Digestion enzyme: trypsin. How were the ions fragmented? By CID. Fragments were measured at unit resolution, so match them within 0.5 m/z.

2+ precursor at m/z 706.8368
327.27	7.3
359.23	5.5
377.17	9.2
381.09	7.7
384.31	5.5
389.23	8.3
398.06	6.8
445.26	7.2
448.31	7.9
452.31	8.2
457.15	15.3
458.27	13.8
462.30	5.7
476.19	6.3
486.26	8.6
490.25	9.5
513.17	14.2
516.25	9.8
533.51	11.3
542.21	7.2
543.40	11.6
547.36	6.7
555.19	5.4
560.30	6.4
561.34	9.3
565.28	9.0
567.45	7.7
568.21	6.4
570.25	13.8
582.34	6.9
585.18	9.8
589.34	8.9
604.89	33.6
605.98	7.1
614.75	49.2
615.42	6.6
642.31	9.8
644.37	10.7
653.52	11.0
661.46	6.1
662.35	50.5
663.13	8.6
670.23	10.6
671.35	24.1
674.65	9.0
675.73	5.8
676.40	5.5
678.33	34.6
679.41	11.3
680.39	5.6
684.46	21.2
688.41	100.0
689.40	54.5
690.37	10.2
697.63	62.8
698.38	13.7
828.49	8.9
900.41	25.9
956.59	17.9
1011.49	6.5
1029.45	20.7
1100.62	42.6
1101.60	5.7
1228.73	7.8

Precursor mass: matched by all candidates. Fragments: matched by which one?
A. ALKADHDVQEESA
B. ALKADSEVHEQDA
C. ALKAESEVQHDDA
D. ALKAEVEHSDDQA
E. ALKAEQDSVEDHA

C, ALKAESEVQHDDA. The b and y ions that match come to 8 for A, 11 for B, 16 for C, 10 for D and 10 for E.

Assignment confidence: 0.99
Identified fragments: 697.63 prec-H2O 2+ | 662.35 b12 2+ or y12-H2O 2+ | 614.75 y11 2+ | 1100.62 y10 | 604.89 b11 2+ | 900.41 y8 | 671.35 y12 2+ | 684.46 y6 | 1029.45 y9 | 956.59 b9 | 457.15 y4 | 513.17 b5 | 585.18 y5 | 828.49 b8 | 1228.73 y11 | 582.34 b6-H2O | 1011.49 y9-H2O | 1101.60 y10 13C | 384.31 b4